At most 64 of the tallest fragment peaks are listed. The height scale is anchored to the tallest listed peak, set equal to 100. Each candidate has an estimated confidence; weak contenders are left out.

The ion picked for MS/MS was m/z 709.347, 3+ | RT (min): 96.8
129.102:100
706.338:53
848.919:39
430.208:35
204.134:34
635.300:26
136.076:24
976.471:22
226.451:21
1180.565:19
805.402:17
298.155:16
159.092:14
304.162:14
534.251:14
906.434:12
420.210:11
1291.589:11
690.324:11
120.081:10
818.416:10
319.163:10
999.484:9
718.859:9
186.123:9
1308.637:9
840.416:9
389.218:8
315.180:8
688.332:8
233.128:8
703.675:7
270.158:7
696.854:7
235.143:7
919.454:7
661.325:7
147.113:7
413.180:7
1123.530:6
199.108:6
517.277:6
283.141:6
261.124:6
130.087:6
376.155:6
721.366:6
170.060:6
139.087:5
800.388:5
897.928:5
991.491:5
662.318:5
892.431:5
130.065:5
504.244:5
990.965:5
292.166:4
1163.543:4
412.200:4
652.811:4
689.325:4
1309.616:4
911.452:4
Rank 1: KWDPYKQGFGNVATNTDGK (firm)
Monoisotopic mass: 2125.0229 Da
Explained intensity: 85%
Protein match: Fibrinogen beta chain (FGB, P02675)
Position in protein: 295-313
Species: Homo sapiens
Measured neutral mass: 2125.019 Da
Fragment matches: Imm-F (120.081), y1-H2O (129.102), y1-NH3 (130.087), Imm-Y (136.076), y1 (147.113), Imm-W (159.092), y2-H2O (186.123), y2 (204.134), internal PY-CO (233.128), internal PY (261.124), internal YK (292.166), b2-NH3 (298.155), b2 (315.180), y3 (319.163), internal PYK (389.218), b3-H2O (412.200), b3-NH3 (413.180), y4 (420.210), b3 (430.208), internal DPYK (504.244), internal PYKQ (517.277), y5 (534.251), y6 (635.300), b11-NH3^2+ (652.811), b11^2+ (661.325), y7-H2O (688.332), b5 (690.324), precursor-NH3^3+ (703.675), y7 (706.338), y14^2+ (718.859), internal PYKQGF (721.366), y15^2+ (800.388), y8 (805.402), b6 (818.416), y16-NH3^2+ (840.416), y16^2+ (848.919), y17-NH3^2+ (897.928), y17^2+ (906.434), y9 (919.454), y10 (976.471), y18-NH3^2+ (990.965), y18^2+ (999.484), y11 (1123.530), y12-NH3 (1163.543), y12 (1180.565), y13-NH3 (1291.589), y13 (1308.637)

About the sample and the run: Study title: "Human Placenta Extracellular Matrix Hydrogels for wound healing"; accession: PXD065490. The specimen is from Homo sapiens. The sample: material: decellularized placental extracellular matrix. The peptides come from proteins digested with trypsin. The measurements were made on Orbitrap Exploris 480.